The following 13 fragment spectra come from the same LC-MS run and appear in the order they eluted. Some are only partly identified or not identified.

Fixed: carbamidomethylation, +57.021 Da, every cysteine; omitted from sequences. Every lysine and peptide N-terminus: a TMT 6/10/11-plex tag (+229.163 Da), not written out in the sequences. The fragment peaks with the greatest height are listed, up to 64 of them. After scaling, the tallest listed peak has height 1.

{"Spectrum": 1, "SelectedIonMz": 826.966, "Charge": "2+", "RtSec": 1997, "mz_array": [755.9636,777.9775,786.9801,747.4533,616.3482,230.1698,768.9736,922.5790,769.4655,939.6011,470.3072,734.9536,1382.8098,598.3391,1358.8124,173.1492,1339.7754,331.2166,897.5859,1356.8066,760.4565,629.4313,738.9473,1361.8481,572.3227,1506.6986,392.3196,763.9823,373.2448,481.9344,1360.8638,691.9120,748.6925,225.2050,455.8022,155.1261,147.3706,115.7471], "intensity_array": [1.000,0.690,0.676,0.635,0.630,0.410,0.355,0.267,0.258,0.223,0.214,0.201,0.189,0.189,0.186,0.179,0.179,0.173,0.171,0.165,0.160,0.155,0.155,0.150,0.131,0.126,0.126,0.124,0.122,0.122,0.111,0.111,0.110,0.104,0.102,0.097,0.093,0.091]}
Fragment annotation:
| m/z | ion |
|---|---|
| 230.1698 | tag ion |
| 331.2166 | b1 |
| 470.3072 | y6²⁺ |
| 616.3482 | b4-H3PO4 |
| 629.4313 | y3 |
| 777.9775 | p-H3PO4²⁺ |
| 922.5790 | y6-NH3 |
| 939.6011 | y6 |
Possible sequences:
* TTTT[Phospho]PGRKPR (strong, 85%)
Molecular formula: C62[13C]8H124N19[15N]2O22P
Taxon: Homo sapiens
Order not fixed by the main ion series: T2-T4, P5-R7, K8-R10

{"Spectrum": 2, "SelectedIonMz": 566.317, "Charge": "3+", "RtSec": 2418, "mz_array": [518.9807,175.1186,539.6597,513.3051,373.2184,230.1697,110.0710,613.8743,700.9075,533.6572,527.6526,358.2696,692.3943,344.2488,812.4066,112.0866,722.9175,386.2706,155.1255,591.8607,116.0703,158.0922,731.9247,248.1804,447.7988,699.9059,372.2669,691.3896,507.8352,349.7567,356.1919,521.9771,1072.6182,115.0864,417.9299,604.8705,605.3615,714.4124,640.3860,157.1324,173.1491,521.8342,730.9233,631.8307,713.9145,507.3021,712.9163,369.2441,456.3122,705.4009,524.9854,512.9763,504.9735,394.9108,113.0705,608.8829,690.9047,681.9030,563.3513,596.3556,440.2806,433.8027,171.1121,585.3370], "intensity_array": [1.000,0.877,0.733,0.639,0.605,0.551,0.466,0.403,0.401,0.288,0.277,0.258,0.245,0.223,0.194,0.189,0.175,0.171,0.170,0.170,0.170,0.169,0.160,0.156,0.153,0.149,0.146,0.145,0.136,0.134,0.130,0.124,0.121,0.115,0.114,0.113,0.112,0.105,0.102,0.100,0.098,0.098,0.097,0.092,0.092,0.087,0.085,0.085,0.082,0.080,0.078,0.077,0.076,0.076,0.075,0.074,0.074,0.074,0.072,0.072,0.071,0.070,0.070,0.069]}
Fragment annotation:
| m/z | ion |
|---|---|
| 112.0866 | immonium R-NH3 |
| 158.0922 | y1-NH3 |
| 175.1186 | y1 |
| 230.1697 | tag ion |
| 356.1919 | y3-NH3 |
| 372.2669 | b2²⁺ |
| 373.2184 | y3 |
| 386.2706 | b1 |
| 447.7988 | b4-NH3²⁺ |
| 456.3122 | b4²⁺ |
| 521.8342 | b5²⁺ |
| 533.6572 | p-H3PO4³⁺ |
| 563.3513 | b6-H2O²⁺ |
| 613.8743 | b7-H3PO4²⁺ |
Possible sequences:
* RKPAMTT[Phospho]PTR (moderate, 75%)
* RKPAMT[Phospho]TPTR (very weak, 25%)
Taxon: Homo sapiens

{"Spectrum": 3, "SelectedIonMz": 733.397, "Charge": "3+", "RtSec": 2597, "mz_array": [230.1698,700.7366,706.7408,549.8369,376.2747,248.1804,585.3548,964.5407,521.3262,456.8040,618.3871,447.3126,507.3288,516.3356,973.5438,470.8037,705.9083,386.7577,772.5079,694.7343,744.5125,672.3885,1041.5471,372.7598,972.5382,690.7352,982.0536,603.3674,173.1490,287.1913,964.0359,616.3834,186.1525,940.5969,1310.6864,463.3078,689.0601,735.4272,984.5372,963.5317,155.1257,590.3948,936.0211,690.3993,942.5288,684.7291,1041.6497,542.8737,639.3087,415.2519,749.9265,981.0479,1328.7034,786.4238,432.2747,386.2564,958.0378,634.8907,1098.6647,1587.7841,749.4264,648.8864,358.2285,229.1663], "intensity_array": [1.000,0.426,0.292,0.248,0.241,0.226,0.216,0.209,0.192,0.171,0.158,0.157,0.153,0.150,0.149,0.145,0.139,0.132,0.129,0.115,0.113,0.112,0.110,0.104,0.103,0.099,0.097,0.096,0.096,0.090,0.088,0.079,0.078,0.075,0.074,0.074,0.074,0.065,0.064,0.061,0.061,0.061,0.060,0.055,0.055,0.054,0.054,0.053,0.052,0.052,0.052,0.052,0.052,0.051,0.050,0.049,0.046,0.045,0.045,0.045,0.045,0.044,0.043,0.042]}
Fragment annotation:
| m/z | ion |
|---|---|
| 230.1698 | tag ion |
| 287.1913 | b1 |
| 358.2285 | b2 |
| 376.2747 | y1 |
| 386.7577 | b4²⁺ |
| 415.2519 | b3 |
| 447.3126 | y2 |
| 470.8037 | b6²⁺ |
| 516.3356 | y3-H3PO4 |
| 521.3262 | b7²⁺ |
| 549.8369 | b8²⁺ |
| 603.3674 | y4-H3PO4 |
| 648.8864 | b10²⁺ |
| 690.3993 | y5-H3PO4 |
| 700.7366 | p-H3PO4³⁺ |
| 705.9083 | b11²⁺ |
| 744.5125 | a4 |
| 749.4264 | b12²⁺ |
| 749.9265 | b12²⁺ isotope |
| 772.5079 | b4 |
| 940.5969 | b6 |
| 1041.6497 | b7 |
| 1098.6647 | b8 |
| 1328.7034 | y12-H3PO4 |
Possible sequences:
* GAGKPATGPTNSSS[Phospho]AK (strong, 95%)
* GAGKPATGPTNSS[Phospho]SAK (very weak, 5%)
Molecular formula: C82[13C]12H160N22[15N]3O32P
Taxon: Homo sapiens
Order not fixed by the main ion series: P5-A6, P9-T10, S13-S14

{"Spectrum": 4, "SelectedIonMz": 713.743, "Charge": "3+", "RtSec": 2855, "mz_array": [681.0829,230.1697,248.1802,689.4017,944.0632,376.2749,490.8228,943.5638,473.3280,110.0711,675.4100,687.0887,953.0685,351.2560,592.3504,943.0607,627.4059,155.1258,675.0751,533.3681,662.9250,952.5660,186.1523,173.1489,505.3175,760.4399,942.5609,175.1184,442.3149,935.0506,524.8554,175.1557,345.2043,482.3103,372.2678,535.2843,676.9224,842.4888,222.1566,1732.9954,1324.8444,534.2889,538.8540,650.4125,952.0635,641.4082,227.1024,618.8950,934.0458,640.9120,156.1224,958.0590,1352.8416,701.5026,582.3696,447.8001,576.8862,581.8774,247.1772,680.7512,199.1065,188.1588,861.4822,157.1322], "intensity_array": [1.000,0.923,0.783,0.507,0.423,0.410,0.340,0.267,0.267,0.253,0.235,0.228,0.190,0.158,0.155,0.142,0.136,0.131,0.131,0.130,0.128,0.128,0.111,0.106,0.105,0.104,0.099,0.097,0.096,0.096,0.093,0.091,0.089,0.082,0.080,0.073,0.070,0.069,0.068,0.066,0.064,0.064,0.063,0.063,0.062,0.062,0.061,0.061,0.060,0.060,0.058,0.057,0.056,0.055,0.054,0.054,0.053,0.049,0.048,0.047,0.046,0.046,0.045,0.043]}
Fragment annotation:
| m/z | ion |
|---|---|
| 230.1697 | tag ion |
| 345.2043 | y4²⁺ |
| 372.2678 | b2²⁺ |
| 376.2749 | y1 |
| 447.8001 | b4-NH3²⁺ |
| 490.8228 | b5-H3PO4²⁺ |
| 505.3175 | y2 |
| 592.3504 | y3 |
| 641.4082 | b8-H3PO4²⁺ |
| 676.9224 | b9-H3PO4²⁺ |
| 681.0829 | p-H3PO4³⁺ |
| 689.4017 | y4 |
| 760.4399 | y5 |
| 861.4822 | y6 |
| 1352.8416 | b9-H3PO4 |
Possible sequences:
* KRPAS[Phospho]LSTAPSEK (strong, 95%)
Molecular formula: C82[13C]12H163N21[15N]3O29P
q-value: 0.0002
Taxon: Homo sapiens
Order not fixed by the main ion series: K1-R2, P3-S7

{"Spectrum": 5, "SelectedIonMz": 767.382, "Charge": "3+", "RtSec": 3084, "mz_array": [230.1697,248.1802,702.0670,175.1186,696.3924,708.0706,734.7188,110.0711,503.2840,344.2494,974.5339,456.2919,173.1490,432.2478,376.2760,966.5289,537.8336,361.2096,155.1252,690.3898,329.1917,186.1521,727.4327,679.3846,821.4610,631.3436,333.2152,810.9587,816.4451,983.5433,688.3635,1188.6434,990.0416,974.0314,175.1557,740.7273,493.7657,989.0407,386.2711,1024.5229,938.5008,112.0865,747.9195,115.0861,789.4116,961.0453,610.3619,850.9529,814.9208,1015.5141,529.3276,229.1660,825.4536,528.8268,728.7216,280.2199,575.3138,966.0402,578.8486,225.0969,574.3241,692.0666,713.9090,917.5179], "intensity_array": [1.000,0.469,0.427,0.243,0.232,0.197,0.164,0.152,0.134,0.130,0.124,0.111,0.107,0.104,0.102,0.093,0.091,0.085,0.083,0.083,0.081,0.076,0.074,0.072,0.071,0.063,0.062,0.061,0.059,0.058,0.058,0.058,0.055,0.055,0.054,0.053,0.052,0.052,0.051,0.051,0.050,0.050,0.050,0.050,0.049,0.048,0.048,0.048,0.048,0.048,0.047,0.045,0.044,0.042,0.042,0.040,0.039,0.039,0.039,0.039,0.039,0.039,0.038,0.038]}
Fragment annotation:
| m/z | ion |
|---|---|
| 112.0865 | immonium R-NH3 |
| 175.1186 | y1 |
| 230.1697 | tag ion |
| 329.1917 | y3 |
| 333.2152 | a1 |
| 361.2096 | b1 |
| 432.2478 | b2 |
| 503.2840 | b3 |
| 574.3241 | b4 |
| 631.3436 | b5 |
| 688.3635 | b6 |
| 734.7188 | p-H3PO4³⁺ |
| 789.4116 | b7 |
| 814.9208 | y15-H3PO4²⁺ |
| 917.5179 | y6 |
| 1188.6434 | y9 |
Possible sequences:
* MAAAGGTVS[Phospho]GPSSACKPGR (moderate, 65%)
* MAAAGGTVSGPSS[Phospho]ACKPGR (very weak, 20%)
* MAAAGGTVSGPS[Phospho]SACKPGR (very weak, 10%)
Taxon: Homo sapiens

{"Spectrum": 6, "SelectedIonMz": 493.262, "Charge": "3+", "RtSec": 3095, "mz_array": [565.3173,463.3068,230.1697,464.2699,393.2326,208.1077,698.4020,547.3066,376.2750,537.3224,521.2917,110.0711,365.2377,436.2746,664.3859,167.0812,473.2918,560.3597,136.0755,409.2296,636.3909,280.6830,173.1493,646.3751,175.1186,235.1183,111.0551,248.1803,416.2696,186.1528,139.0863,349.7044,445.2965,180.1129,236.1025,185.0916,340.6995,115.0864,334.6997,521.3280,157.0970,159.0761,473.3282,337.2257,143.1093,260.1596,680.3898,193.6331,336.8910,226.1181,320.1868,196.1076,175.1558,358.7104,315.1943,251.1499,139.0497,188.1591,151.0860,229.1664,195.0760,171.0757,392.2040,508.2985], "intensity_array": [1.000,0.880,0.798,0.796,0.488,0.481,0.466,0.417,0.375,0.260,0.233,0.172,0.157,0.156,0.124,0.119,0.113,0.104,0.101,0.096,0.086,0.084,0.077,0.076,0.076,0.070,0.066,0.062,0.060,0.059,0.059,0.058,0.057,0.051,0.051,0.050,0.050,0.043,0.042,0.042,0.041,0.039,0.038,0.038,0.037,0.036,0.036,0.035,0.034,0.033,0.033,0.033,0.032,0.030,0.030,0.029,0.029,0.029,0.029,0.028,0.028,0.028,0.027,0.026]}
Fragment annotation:
| m/z | ion |
|---|---|
| 136.0755 | immonium Y |
| 157.0970 | int(PS-CO) |
| 167.0812 | int(PS-H2O) |
| 185.0916 | int(PS) |
| 230.1697 | tag ion |
| 280.6830 | y3²⁺ |
| 315.1943 | y4-H3PO4²⁺ |
| 358.7104 | y5-H3PO4²⁺ |
| 365.2377 | a1 |
| 376.2750 | y1 |
| 393.2326 | b1 |
| 436.2746 | a2 |
| 445.2965 | y2-H2O |
| 463.3068 | y2 |
| 464.2699 | b2 |
| 537.3224 | a3 |
| 547.3066 | b3-H2O |
| 560.3597 | y3 |
| 565.3173 | b3 |
| 636.3909 | a4 |
| 646.3751 | b4-H2O |
| 664.3859 | b4 |
Possible sequences:
* YATVSS[Phospho]PSK (strong, 95%)
Molecular formula: C57[13C]8H107N12[15N]2O22P
Taxon: Homo sapiens
Order not fixed by the main ion series: S5-S6

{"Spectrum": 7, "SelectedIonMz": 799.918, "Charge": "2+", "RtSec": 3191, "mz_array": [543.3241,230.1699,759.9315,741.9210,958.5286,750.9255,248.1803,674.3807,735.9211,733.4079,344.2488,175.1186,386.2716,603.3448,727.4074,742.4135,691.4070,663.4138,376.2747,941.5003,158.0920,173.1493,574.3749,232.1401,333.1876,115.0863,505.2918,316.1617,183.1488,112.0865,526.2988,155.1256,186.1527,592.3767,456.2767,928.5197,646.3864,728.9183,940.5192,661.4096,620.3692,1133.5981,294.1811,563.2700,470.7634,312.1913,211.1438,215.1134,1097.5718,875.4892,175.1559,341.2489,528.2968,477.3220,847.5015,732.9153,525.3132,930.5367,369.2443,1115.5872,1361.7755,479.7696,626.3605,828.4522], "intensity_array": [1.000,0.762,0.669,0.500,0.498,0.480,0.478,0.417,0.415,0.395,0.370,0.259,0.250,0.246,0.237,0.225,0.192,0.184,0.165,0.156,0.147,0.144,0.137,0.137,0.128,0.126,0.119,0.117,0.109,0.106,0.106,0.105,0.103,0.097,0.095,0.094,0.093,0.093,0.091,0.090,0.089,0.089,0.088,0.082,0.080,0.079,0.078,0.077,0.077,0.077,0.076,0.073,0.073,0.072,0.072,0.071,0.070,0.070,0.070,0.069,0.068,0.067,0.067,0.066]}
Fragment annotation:
| m/z | ion |
|---|---|
| 112.0865 | immonium R-NH3 |
| 158.0920 | y1-NH3 |
| 175.1186 | y1 |
| 215.1134 | y2-NH3 |
| 230.1699 | tag ion |
| 232.1401 | y2 |
| 294.1811 | int(PLT-H2O) |
| 312.1913 | int(PLT) |
| 316.1617 | y3-NH3 |
| 333.1876 | y3 |
| 386.2716 | b1 |
| 456.2767 | b2-NH3 |
| 479.7696 | b7-H3PO4²⁺ |
| 525.3132 | y5-H2O |
| 526.2988 | y5-NH3 |
| 528.2968 | b8-H3PO4²⁺ |
| 543.3241 | y5 |
| 592.3767 | a3 |
| 603.3448 | b3-NH3 |
| 620.3692 | b3 |
| 626.3605 | y6-H3PO4 |
| 663.4138 | a4 |
| 674.3807 | b4-NH3 |
| 691.4070 | b4 |
| 750.9255 | p-H3PO4²⁺ |
| 847.5015 | a6 |
| 875.4892 | b6 |
| 958.5286 | b7-H3PO4 |
| 1115.5872 | y11-H3PO4 |
Possible sequences:
* RSFAPST[Phospho]PLTGR (very strong, 99%)
Molecular formula: C64[13C]4H113N19[15N]O22P
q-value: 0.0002
Taxon: Homo sapiens
Order not fixed by the main ion series: S2-F3, P5-S6, P8-L9

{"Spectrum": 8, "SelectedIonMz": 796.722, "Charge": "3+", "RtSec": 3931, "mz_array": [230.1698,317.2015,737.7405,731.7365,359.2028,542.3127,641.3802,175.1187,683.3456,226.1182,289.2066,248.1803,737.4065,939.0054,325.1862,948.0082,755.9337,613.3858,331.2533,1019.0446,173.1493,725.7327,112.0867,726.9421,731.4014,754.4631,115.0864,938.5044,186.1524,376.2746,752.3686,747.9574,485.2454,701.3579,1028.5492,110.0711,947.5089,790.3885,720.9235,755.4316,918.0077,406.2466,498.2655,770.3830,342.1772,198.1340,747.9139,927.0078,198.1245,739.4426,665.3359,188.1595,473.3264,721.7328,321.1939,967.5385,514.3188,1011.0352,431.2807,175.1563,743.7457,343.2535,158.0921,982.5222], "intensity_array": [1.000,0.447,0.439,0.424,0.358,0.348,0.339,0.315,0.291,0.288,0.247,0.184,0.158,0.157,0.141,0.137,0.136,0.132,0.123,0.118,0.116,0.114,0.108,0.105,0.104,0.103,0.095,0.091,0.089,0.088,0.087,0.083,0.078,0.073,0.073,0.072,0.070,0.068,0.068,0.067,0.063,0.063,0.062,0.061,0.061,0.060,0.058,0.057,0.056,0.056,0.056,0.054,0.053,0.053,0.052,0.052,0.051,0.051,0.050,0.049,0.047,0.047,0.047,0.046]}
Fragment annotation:
| m/z | ion |
|---|---|
| 112.0867 | immonium R-NH3 |
| 158.0921 | y1-NH3 |
| 175.1187 | y1 |
| 230.1698 | tag ion |
| 289.2066 | a1 |
| 317.2015 | b1 |
| 325.1862 | int(PQV) |
| 342.1772 | y3-NH3 |
| 359.2028 | y3 |
| 485.2454 | y5-H3PO4 |
| 514.3188 | a3 |
| 542.3127 | b3 |
| 613.3858 | a4 |
| 641.3802 | b4 |
| 683.3456 | y7-H3PO4 |
| 720.9235 | b12²⁺ |
| 754.4631 | b5 |
| 755.4316 | b13-H3PO4²⁺ |
| 967.5385 | b8-H2O |
Possible sequences:
* SPQVLGSSLSVRS[Phospho]PTGS[Phospho]PSR (weak, 40%)
* SPQVLGS[Phospho]SLSVRSPTGS[Phospho]PSR (very weak, 15%)
* SPQVLGSS[Phospho]LSVRSPTGS[Phospho]PSR (very weak, 10%)
* SPQVLGSSLS[Phospho]VRSPTGS[Phospho]PSR (very weak, 10%)

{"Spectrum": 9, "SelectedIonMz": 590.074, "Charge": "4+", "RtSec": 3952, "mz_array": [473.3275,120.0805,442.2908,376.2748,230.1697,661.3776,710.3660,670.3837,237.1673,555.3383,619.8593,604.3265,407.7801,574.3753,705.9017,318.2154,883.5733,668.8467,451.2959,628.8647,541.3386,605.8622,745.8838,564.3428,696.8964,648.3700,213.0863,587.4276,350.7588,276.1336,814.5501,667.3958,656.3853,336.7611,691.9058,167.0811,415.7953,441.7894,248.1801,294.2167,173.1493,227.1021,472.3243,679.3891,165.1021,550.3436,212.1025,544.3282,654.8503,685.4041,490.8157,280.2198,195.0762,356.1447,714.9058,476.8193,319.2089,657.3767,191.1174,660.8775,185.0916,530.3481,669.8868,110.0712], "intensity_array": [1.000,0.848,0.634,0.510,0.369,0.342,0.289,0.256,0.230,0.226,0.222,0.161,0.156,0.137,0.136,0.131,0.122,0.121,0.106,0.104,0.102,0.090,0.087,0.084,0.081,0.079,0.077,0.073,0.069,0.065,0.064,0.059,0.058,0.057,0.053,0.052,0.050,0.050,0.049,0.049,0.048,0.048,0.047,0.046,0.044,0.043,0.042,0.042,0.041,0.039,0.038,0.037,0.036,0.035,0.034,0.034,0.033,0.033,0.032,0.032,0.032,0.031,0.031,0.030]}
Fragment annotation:
| m/z | ion |
|---|---|
| 120.0805 | immonium F |
| 227.1021 | int(PE) |
| 230.1697 | tag ion |
| 237.1673 | y2²⁺ |
| 276.1336 | int(FQ) |
| 294.2167 | b1²⁺ |
| 350.7588 | b2²⁺ |
| 356.1447 | int(PEE) |
| 376.2748 | y1 |
| 407.7801 | b3²⁺ |
| 442.2908 | b4-H3PO4²⁺ |
| 473.3275 | y2 |
| 490.8157 | b5-H3PO4²⁺ |
| 555.3383 | b6-H3PO4²⁺ |
| 574.3753 | y3 |
| 587.4276 | b1 |
| 604.3265 | b6²⁺ |
| 619.8593 | b7-H3PO4²⁺ |
| 668.8467 | b7²⁺ |
| 670.3837 | b8-H3PO4²⁺ |
| 685.4041 | y4-NH3 |
| 705.9017 | b9-H3PO4²⁺ |
| 710.3660 | b8-H2O²⁺ |
| 745.8838 | b9-H2O²⁺ |
| 814.5501 | b3 |
| 883.5733 | b4-H3PO4 |
Possible sequences:
* KLNS[Phospho]PEETAFQTPK (very strong, 99%)
Molecular formula: C94[13C]12H173N21[15N]3O33P
Taxon: Homo sapiens
Order not fixed by the main ion series: S4-E6, T8-Q11

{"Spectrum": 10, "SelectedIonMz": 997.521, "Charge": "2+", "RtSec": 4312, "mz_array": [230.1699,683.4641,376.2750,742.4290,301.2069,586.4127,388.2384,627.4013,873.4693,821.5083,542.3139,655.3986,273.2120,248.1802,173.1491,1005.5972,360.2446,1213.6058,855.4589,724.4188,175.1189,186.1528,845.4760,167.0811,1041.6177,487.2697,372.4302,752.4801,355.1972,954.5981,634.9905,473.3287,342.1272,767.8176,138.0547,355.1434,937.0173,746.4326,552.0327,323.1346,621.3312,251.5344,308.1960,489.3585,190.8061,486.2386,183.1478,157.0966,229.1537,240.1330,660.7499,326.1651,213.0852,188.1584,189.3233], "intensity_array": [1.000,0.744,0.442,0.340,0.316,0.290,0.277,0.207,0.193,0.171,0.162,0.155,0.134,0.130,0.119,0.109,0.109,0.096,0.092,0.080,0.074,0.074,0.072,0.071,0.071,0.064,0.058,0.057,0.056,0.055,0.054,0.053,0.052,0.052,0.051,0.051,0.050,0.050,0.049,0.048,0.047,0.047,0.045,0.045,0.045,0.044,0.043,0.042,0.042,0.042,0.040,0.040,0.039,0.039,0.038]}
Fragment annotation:
| m/z | ion |
|---|---|
| 230.1699 | tag ion |
| 273.2120 | a1 |
| 301.2069 | b1 |
| 308.1960 | int(PPI) |
| 355.1972 | int(SPGL) |
| 360.2446 | a2 |
| 376.2750 | y1 |
| 388.2384 | b2 |
| 486.2386 | int(PGLSM) |
| 489.3585 | y2 |
| 542.3139 | b4 |
| 586.4127 | y3 |
| 627.4013 | a5 |
| 655.3986 | b5 |
| 683.4641 | y4 |
| 724.4188 | b6-H2O |
| 742.4290 | b6 |
| 752.4801 | y5-H3PO4 |
| 845.4760 | a7 |
| 855.4589 | b7-H2O |
| 873.4693 | b7 |
| 1213.6058 | b11-H3PO4 |
Possible sequences:
* ASPGLSMPSSS[Phospho]PPIK (strong, 90%)
* ASPGLSMPS[Phospho]SSPPIK (very weak, 5%)
* ASPGLSMPSS[Phospho]SPPIK (very weak, 5%)
Molecular formula: C79[13C]8H147N18[15N]2O28PS
Taxon: Homo sapiens
Order not fixed by the main ion series: P3-G4, P8-S11

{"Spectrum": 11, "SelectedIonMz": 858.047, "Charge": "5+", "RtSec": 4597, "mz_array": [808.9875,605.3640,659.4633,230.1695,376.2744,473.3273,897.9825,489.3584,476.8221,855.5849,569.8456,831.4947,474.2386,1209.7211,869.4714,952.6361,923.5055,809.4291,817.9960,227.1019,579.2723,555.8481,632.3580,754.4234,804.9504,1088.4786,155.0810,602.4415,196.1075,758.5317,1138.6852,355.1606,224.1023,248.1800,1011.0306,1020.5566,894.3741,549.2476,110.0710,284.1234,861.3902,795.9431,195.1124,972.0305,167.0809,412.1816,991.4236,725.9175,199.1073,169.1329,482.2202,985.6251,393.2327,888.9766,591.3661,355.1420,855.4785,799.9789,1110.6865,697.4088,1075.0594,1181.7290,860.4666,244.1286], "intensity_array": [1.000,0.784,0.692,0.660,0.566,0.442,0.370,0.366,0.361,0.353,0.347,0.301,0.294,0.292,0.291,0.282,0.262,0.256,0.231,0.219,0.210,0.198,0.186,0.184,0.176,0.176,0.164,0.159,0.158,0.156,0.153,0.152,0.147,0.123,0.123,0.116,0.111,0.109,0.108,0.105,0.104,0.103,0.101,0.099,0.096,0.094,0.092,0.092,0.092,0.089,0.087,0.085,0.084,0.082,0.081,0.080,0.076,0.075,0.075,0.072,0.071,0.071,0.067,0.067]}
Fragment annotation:
| m/z | ion |
|---|---|
| 155.0810 | int(GP) |
| 195.1124 | int(PP) |
| 199.1073 | int(PE-CO) |
| 227.1019 | int(PE) |
| 230.1695 | tag ion |
| 284.1234 | int(EGP) |
| 355.1420 | int(PPC) |
| 355.1606 | int(PEQ) |
| 376.2744 | y1 |
| 412.1816 | int(GPEQ) |
| 474.2386 | b2 |
| 476.8221 | y7²⁺ |
| 489.3584 | y2 |
| 549.2476 | int(PPPPC) |
| 569.8456 | b6²⁺ |
| 602.4415 | y3 |
| 605.3640 | b7²⁺ |
| 659.4633 | y4 |
| 697.4088 | b9²⁺ |
| 725.9175 | b10²⁺ |
| 754.4234 | b11²⁺ |
| 758.5317 | y5 |
| 795.9431 | b12-H2O²⁺ |
| 804.9504 | b12²⁺ |
| 831.4947 | b3 |
| 855.5849 | y6 |
| 860.4666 | b13-H2O²⁺ |
| 869.4714 | b13²⁺ |
| 888.9766 | b14-H2O²⁺ |
| 897.9825 | b14²⁺ |
| 923.5055 | y16-H3PO4²⁺ |
| 952.6361 | y7 |
| 972.0305 | y17-H3PO4²⁺ |
| 1011.0306 | b16²⁺ |
| 1020.5566 | y18-H3PO4²⁺ |
| 1075.0594 | b17²⁺ |
| 1110.6865 | a6 |
| 1138.6852 | b6 |
| 1181.7290 | a7 |
| 1209.7211 | b7 |
Possible sequences:
* EDKPPLAPSGGTEGPEQPPPPCPSQTGS[Phospho]PPVGLIK (weak, 60%)
* EDKPPLAPSGGTEGPEQPPPPCPSQT[Phospho]GSPPVGLIK (very weak, 25%)
* EDKPPLAPSGGTEGPEQPPPPCPS[Phospho]QTGSPPVGLIK (very weak, 15%)
Taxon: Homo sapiens

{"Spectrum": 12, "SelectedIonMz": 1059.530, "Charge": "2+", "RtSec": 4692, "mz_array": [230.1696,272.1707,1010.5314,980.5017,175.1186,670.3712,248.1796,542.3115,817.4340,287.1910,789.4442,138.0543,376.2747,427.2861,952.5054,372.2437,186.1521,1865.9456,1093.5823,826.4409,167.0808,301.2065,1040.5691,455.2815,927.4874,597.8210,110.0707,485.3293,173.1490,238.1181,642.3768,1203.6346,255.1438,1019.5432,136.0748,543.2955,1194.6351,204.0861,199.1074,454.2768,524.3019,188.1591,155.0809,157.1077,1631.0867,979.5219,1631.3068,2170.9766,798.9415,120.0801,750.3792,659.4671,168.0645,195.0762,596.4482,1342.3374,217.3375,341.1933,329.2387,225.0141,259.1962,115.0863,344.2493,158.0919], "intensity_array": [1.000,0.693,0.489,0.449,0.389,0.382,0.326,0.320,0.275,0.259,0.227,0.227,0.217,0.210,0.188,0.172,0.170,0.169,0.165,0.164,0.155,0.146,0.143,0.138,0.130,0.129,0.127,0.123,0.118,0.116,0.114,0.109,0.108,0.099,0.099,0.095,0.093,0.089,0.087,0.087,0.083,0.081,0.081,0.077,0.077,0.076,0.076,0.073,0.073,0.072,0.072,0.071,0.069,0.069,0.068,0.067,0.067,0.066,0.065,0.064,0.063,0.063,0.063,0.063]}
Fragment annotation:
| m/z | ion |
|---|---|
| 120.0801 | immonium F |
| 136.0748 | immonium Y |
| 157.1077 | y1-H2O |
| 158.0919 | y1-NH3 |
| 175.1186 | y1 |
| 199.1074 | int(TP) |
| 230.1696 | tag ion |
| 255.1438 | y2-NH3 |
| 259.1962 | a1 |
| 272.1707 | y2 |
| 287.1910 | b1 |
| 341.1933 | y3-H3PO4 |
| 427.2861 | a3 |
| 454.2768 | y4-H3PO4 |
| 455.2815 | b3 |
| 524.3019 | b4-H2O |
| 542.3115 | b4 |
| 642.3768 | a5 |
| 670.3712 | b5 |
| 789.4442 | a6 |
| 817.4340 | b6 |
| 826.4409 | y8-H3PO4 |
| 927.4874 | y9-H3PO4 |
| 952.5054 | a7 |
| 980.5017 | b7 |
| 1010.5314 | p-H3PO4²⁺ |
| 1040.5691 | y10-H3PO4 |
| 1093.5823 | b8 |
| 1194.6351 | b9 |
| 1203.6346 | y11-H3PO4 |
Possible sequences:
* GPASQFYITPSTSLS[Phospho]PR (very strong, 98%)
Molecular formula: C89[13C]4H146N22[15N]O31P
Taxon: Homo sapiens
Order not fixed by the main ion series: P2-A3, P10-S15

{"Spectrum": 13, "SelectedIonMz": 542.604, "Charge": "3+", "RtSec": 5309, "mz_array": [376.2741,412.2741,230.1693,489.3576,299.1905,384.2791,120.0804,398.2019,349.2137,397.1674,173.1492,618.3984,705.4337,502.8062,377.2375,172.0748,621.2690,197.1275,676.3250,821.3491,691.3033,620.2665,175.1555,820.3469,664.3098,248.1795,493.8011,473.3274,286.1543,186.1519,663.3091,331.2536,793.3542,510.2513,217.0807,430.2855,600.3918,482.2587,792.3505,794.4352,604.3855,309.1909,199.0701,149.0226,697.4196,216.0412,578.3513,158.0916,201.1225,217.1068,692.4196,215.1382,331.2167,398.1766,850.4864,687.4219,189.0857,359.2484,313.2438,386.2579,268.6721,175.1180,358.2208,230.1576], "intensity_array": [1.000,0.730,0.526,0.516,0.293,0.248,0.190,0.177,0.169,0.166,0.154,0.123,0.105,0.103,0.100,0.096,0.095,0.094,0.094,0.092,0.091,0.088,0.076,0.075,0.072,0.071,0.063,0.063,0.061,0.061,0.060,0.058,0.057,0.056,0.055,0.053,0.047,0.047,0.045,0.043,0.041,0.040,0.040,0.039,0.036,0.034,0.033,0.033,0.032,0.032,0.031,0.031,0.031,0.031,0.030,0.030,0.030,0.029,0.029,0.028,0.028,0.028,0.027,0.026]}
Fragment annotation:
| m/z | ion |
|---|---|
| 120.0804 | immonium F |
| 189.0857 | int(SE-CO) |
| 199.0701 | int(SE-H2O) |
| 217.0807 | int(SE) |
| 230.1693 | tag ion |
| 359.2484 | y1-NH3 |
| 376.2741 | y1 |
| 397.1674 | b1 |
| 412.2741 | b2-H3PO4 |
| 482.2587 | a2 |
| 489.3576 | y2 |
| 510.2513 | b2 |
| 600.3918 | y3-H2O |
| 618.3984 | y3 |
| 676.3250 | b4-H3PO4 |
| 687.4219 | y4-H2O |
| 705.4337 | y4 |
Possible sequences:
* S[Phospho]LPS[Phospho]FSEIK (very strong, 98%)
Molecular formula: C62[13C]8H116N12[15N]2O25P2
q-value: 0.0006
Taxon: Homo sapiens
Order not fixed by the main ion series: P3-F5

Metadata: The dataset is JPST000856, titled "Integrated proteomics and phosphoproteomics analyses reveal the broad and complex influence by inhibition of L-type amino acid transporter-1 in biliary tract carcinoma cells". The sample derives from Homo sapiens. Conditions of this sample: strain: HuCCT1; material: biliary tract cancer cells; extract: IMAC phosphopeptide enrichment. The digestion used trypsin. Acquisition was done on Q Exactive.